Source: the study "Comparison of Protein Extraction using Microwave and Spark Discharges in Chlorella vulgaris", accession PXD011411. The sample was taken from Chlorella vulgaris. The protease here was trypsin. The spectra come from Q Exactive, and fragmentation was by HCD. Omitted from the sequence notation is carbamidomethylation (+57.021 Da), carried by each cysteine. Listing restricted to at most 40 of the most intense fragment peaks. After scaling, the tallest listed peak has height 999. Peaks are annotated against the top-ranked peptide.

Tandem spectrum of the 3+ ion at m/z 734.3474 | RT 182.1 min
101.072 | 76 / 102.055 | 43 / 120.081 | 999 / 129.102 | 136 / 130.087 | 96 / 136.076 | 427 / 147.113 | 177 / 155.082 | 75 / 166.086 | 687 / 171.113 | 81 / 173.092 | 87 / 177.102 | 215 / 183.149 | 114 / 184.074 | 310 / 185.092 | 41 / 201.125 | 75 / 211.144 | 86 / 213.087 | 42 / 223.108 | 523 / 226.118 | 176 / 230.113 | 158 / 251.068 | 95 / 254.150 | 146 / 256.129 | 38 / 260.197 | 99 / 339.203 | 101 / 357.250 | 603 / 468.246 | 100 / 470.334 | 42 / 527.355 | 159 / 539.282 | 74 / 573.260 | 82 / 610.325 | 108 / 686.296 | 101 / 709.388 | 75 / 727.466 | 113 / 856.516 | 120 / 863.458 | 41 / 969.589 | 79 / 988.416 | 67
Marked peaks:
y1 +F 166.086
y2 +G 223.108
b2 +LG 171.113
b7 686.296
b10 +TNS 988.416
immonium Q 101.072
immonium E 102.055
immonium F 120.081
Best match: LGGDEDVTNSFETQVTTALGF
Posterior probability: 85%
Next best: none found
Modified residues: none
Molecular formula: C95H145N23O37
Monoisotopic mass: 2200.0172 Da
Precursor mass error: +1.5 ppm
Cleavages seen: 5 of 20
Species: Chlorella vulgaris
Observed mass: 2200.020 Da
Termini: one end was not made by the enzyme